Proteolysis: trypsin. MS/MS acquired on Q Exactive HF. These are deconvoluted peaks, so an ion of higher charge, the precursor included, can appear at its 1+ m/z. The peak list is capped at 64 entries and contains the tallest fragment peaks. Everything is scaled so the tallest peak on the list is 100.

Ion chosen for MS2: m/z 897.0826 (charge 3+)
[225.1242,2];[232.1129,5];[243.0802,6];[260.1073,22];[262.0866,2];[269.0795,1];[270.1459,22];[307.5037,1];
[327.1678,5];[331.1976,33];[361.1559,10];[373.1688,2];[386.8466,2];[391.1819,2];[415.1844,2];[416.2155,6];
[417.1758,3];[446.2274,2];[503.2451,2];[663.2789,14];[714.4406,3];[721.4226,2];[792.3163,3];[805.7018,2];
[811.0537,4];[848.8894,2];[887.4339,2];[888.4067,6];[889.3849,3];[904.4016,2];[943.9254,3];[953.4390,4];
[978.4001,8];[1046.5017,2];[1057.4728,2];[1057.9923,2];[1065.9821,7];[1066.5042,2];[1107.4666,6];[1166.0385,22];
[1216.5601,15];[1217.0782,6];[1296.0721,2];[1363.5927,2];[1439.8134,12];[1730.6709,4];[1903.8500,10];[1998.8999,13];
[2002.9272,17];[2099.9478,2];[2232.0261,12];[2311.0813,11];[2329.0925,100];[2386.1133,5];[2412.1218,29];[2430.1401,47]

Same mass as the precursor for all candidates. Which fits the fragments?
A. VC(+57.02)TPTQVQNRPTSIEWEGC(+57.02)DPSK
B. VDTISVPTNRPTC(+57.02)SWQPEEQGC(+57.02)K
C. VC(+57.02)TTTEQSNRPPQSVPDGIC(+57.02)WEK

Selected: A, VC(+57.02)TPTQVQNRPTSIEWEGC(+57.02)DPSK. Matched fragment ions of the b and y series: 13 for A, 0 for B and 4 for C.

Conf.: secure, 99%
Fragment assignments: 331.1976: y3+; 446.2274: y4+; 663.2789: y6+; 792.3163: y7+; 978.4001: y8+; 888.4067: y15++; 1903.8500: y16+; 2002.9272: y17+; 2232.0261: y19+; 2329.0925: y20+; 2430.1401: y21+; 260.1073: b2+; 361.1559: b3+; 943.9254: y16-NH3++; 1057.4728: y18-NH3++; 2311.0813: y20-H2O+; 2412.1218: y21-H2O+; 232.1129: a2+; 262.0866: int. C(+57.02)T; 327.1678: int. PTQ